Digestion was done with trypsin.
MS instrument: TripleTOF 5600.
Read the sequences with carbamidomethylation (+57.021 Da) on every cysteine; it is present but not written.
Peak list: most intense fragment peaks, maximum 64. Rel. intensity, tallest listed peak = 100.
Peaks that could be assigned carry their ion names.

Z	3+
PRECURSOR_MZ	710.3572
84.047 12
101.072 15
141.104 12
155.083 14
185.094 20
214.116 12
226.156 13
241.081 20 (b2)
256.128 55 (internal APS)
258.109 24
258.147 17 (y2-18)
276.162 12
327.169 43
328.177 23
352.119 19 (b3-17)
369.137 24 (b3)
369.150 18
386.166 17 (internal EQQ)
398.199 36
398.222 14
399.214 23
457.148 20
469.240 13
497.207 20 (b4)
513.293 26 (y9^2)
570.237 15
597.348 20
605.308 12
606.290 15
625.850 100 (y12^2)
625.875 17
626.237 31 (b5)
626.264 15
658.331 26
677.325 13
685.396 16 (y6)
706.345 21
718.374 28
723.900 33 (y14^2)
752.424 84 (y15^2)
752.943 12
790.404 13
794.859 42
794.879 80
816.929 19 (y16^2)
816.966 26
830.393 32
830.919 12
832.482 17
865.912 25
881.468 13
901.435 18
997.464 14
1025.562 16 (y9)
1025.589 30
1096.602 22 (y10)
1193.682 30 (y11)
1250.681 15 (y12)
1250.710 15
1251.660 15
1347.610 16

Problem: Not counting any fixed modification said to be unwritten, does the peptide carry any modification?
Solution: Yes, modified as follows: cyclisation to pyroglutamate on the N-terminus.

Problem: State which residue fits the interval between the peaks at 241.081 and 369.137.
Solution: Gap: 128.056 | Match: glutamine (Q) | Residue mass: 128.059

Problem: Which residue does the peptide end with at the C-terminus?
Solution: K, that is, lysine.

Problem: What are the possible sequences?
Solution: [Gln->pyro-Glu]-QEQQEGPVGPAPSRPALQEK (0.99)